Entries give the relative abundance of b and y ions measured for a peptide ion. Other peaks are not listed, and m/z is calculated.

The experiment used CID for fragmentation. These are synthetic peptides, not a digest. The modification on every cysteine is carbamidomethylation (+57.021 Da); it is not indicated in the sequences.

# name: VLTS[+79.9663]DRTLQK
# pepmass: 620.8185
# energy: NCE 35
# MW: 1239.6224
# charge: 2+
#Ion m/z,I,assignment
213.160,41.0,b2
275.171,27.0,y2
314.207,7.0,b3
380.719,12.0,y6++
388.255,20.0,y3
464.218,37.0,y7++
481.206,17.0,b4
489.303,47.0,y4
514.742,23.0,y8++
547.766,10.0,b9++
571.284,66.0,y9++
596.233,52.0,b5
645.404,100.0,y5
752.334,28.0,b6
760.431,86.0,y6
853.382,9.0,b7
927.430,25.0,y7
966.466,12.0,b8
1028.477,47.0,y8
1094.524,43.0,b9

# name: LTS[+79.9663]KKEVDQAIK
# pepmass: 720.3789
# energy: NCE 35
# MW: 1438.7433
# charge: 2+
#Ion m/z,I,assignment
215.139,2.0,b2
260.197,2.0,y2
331.234,5.0,y3
382.137,2.0,b3
401.719,3.0,y7++
459.293,59.0,y4
465.766,100.0,y8++
491.236,15.0,b8++
510.232,10.0,b4
529.814,52.0,y9++
574.320,16.0,y5
590.784,3.0,b10++
613.313,19.0,y10++
638.327,8.0,b5
647.326,31.0,b11++
663.837,13.0,y11++
673.388,17.0,y6
767.370,7.0,b6
802.430,26.0,y7
866.438,6.0,b7
930.525,25.0,y8
981.465,32.0,b8
1058.620,16.0,y9
1109.524,5.0,b9
1180.561,3.0,b10
1293.645,3.0,b11

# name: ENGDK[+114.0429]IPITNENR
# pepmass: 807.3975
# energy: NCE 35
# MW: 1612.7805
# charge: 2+
#Ion m/z,I,assignment
289.162,2.0,y2
418.204,1.0,y3
532.247,4.0,y4
599.831,3.0,y9++
633.295,13.0,y5
657.344,1.0,y10++
658.279,2.0,b5
685.855,5.0,y11++
742.876,2.0,y12++
746.379,1.0,y6
771.363,22.0,b6
843.432,100.0,y7
956.516,8.0,y8
981.500,5.0,b8
1082.548,1.0,b9
1198.654,2.0,y9

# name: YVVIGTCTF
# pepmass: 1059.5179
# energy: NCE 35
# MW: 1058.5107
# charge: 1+
#Ion m/z,I,assignment
362.207,4.0,b3
427.165,8.0,y3
475.292,5.0,b4
528.212,4.0,y4
532.313,6.0,b5
585.234,19.0,y5
633.361,14.0,b6
698.318,100.0,y6
793.391,18.0,b7
797.386,40.0,y7
894.439,62.0,b8
896.455,1.0,y8

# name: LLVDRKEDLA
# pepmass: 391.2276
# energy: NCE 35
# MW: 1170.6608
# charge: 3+
#Ion m/z,I,assignment
227.175,7.0,b2
363.237,1.0,b6++
366.206,2.0,y6++
423.719,2.0,y7++
473.254,100.0,y8++
485.272,2.0,b8++
529.796,17.0,y9++
541.814,4.0,b9++

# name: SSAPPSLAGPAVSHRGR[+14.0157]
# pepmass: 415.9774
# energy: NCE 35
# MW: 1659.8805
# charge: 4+
#Ion m/z,I,assignment
175.071,11.0,b2
246.156,4.0,y2
298.507,24.0,y8+++
317.514,20.0,y9+++
341.193,35.0,y10+++
343.161,4.0,b4
363.212,4.0,y6++
378.888,11.0,y11+++
398.730,5.0,y7++
402.257,2.0,y3
407.899,5.0,y12+++
440.214,5.0,b5
447.257,79.0,y8++
472.600,94.0,y14+++
475.768,100.0,y9++
491.592,2.0,b16+++
496.279,87.0,y15+++
511.286,56.0,y10++
525.290,2.0,y16+++
527.246,8.0,b6
567.828,5.0,y11++
611.344,3.0,y12++
640.330,19.0,b7
659.871,8.0,y13++
711.367,2.0,b8
768.389,2.0,b9

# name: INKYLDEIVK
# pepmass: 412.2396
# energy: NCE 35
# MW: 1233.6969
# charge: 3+
#Ion m/z,I,assignment
147.113,32.2,y1
178.618,4.8,b3++
228.134,4.8,b2
244.658,12.9,y4++
246.181,35.5,y2
260.150,8.1,b4++
316.692,24.2,b5++
356.229,30.6,b3
358.713,11.3,y6++
359.265,54.8,y3
374.205,74.2,b6++
438.727,21.0,b7++
440.245,74.2,y7++
488.308,64.5,y4
495.269,9.7,b8++
504.292,11.3,y8++
519.293,19.4,b4
544.803,9.7,b9++
561.314,33.9,y9++
603.335,100.0,y5
632.377,21.0,b5
716.419,14.5,y6
747.404,11.3,b6
876.446,11.3,b7
879.482,8.1,y7
989.530,4.8,b8